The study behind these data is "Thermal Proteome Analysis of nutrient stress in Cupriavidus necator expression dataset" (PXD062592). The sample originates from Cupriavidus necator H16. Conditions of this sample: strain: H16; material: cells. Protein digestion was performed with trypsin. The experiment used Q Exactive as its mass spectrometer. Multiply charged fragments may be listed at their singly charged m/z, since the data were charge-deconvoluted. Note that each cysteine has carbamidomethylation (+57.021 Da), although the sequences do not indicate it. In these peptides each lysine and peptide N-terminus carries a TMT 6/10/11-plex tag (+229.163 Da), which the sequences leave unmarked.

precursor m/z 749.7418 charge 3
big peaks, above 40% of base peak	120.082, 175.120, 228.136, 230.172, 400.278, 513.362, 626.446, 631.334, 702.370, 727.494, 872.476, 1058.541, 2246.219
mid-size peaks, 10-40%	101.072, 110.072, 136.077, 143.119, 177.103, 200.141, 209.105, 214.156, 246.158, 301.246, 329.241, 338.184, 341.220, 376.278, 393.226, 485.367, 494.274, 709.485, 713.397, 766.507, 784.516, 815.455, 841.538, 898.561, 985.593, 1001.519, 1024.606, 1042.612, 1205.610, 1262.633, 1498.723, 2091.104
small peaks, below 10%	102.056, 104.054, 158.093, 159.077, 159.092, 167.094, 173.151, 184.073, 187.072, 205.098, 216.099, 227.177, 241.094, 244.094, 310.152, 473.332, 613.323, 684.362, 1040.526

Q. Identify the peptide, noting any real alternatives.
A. VAIITGGGSGFGEGIAHTFAR (99%)

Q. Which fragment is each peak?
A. imm E (102.06), imm H (110.07), imm F (120.08), y1-NH3 (158.09), TG internal (159.08), y1 (175.12), GF-CO internal (177.10), GE internal (187.07), GF internal (205.10), AH internal (209.11), TGG internal (216.10), II internal (227.18), whole tag (230.17), GEG internal (244.09), y2 (246.16), a1 (301.25), AHT internal (310.15), b1 (329.24), y3 (393.23), b2 (400.28), a3 (485.37), y4 (494.27), b3 (513.36), y5-H2O (613.32), b4 (626.45), y5 (631.33), y6-H2O (684.36), y6 (702.37), b5-H2O (709.49), b5 (727.49), b6-H2O (766.51), b6 (784.52), y7 (815.46), b7 (841.54), y8 (872.48), b8 (898.56), b9 (985.59), y9 (1001.52), b10-H2O (1024.61), y10-H2O (1040.53), b10 (1042.61), y10 (1058.54), y11 (1205.61), y12 (1262.63)

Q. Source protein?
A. SDR family oxidoreductase (H16_A0743, Q0KDN0), residues 7 to 27.

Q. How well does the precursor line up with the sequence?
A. The calculated m/z is 749.7410, so the error is +1.1 ppm.